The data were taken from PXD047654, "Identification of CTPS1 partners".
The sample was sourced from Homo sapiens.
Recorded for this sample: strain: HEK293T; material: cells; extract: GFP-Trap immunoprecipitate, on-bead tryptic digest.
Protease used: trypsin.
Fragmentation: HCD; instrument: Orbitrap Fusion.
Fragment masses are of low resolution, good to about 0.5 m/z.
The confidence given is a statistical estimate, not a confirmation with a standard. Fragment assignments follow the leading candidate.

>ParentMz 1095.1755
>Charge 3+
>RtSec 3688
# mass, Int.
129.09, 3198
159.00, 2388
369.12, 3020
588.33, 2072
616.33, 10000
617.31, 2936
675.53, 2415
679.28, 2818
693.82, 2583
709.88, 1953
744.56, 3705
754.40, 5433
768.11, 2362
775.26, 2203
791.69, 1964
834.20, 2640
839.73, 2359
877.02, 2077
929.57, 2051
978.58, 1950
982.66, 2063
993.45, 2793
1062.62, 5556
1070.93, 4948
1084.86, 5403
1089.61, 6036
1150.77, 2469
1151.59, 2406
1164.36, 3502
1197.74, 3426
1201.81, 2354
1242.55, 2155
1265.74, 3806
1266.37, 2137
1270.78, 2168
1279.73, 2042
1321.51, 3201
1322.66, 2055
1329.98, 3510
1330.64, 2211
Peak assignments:
- 616.33: y5
- 744.56: y6 +K
- 978.58: y8 +SF
- 675.53: y11++ +QEN
- 993.45: y16++
- 768.11: y19+++ +TLT
- 1201.81: y20++ +T
- 1265.74: y21++ +Q
- 1329.98: y22++ +Q
- 369.12: b3 +(pyro)-QQE
- 1197.74: b10
- 1270.78: b21++
- 754.40: b6 or y13++
- 1089.61: p-H2O+++
- 159.00: imm. W
- 617.31: y5 M+1
Peptide call: (pyro)-QQEEKQQTTLTEWYSAQENSFKPESQR (0.90)
Mods: cyclisation to pyroglutamate on the N-terminus; Molecular formula: C141H211N39O52; Calculated mass: 3282.5065 Da; Intensity explained: 47%; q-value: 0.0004; Protein's organism: Homo sapiens; Precursor neutral mass: 3282.505 Da; Order not shown by the fragments: Q1-E3, E4-K5, T9-L10, E12-A16, Q17-N19, S20-F21, P23-R27